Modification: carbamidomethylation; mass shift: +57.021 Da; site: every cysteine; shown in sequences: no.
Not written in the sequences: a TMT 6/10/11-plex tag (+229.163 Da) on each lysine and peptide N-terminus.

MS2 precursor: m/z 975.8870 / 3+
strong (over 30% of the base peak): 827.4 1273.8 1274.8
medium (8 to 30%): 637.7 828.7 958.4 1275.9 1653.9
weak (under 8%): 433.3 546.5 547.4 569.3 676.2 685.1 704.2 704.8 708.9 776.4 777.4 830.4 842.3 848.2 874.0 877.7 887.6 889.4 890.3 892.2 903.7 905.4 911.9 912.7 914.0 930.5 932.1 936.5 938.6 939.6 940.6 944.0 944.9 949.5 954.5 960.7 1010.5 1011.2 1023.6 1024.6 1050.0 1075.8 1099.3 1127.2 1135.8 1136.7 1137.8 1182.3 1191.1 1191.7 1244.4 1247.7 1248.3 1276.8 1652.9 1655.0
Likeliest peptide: QLQDPLVIMTGNIPTWLTELGK (90%)
Elemental formula: C128[13C]8H223N29[15N]2O37S
Theoretical neutral mass: 2924.6451 Da
Mass error: -2.0 ppm
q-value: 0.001
Taxon: Mus musculus
Precursor neutral mass: 2924.639 Da
Stretches of unproven order: Q1-V7, M9-I13, P14-L17, T18-E19, G21-K22
Peak annotations:
  433.3 y2
  546.5 y3
  776.4 y5
  1273.8 y9
  637.7 y9^2+
  1023.6 b7
  1136.7 b8
  1652.9 b13
  827.4 b13^2+
  1024.6 b7 13C
  1137.8 b8 13C
  1274.8 y9 13C

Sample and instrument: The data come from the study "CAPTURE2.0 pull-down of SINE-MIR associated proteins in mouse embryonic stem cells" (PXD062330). Biological source: Mus musculus. CAPTURE2.0 biotin pull-down eluates digested on S-Trap micro columns, TMTsixplex labelled and pooled; nanoLC on ACQUITY BEH C18 column coupled to Orbitrap Eclipse Tribrid, LC-MS/MS. The sample: strain: embryonic stem cells; material: cells; extract: CAPTURE2.0 biotin pull-down (biotinylated dCas9 with MIR-targeting sgRNAs). The digestion used trypsin. Fragmentation was carried out by CID, with Orbitrap Eclipse as the instrument. The fragment scans are low resolution (about ±0.5 m/z).